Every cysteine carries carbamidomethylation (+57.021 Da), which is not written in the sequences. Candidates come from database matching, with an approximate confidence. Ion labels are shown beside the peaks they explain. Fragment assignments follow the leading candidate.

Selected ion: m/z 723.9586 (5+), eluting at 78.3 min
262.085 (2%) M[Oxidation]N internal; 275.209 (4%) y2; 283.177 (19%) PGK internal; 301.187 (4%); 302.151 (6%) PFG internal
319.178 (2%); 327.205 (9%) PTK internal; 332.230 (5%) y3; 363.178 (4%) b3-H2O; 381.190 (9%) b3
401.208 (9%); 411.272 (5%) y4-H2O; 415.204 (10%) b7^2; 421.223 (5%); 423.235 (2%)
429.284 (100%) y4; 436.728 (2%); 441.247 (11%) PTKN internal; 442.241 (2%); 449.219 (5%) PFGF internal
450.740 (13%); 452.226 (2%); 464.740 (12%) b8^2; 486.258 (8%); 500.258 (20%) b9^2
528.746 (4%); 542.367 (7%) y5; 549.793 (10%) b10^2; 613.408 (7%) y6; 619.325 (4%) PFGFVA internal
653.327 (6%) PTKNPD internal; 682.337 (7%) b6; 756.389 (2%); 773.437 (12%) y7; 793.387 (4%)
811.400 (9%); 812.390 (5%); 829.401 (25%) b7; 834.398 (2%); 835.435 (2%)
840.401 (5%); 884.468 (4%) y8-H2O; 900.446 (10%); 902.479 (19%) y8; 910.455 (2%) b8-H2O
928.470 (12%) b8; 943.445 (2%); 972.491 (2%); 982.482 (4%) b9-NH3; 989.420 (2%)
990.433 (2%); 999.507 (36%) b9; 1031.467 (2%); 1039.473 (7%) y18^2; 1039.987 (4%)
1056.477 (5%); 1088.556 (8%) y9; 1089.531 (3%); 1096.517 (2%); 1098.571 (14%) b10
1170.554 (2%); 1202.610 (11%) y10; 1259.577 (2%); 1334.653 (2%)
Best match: KDHPFGFVAVPTKNPDGTM[Oxidation]NLMNWECAIPGKK
Conf.: low, 50%
Other candidates: KDHPFGFVAVPTKNPDGTMNLM[Oxidation]NWECAIPGKK (low, 45%)
Observed mass: 3614.757 Da

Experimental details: In terms of species, the sample is from Homo sapiens. The sample: material: cultured colon cancer cells; method: Q Exactive LC-MS/MS. The peptides come from proteins digested with trypsin. For these spectra the fragmentation method was HCD.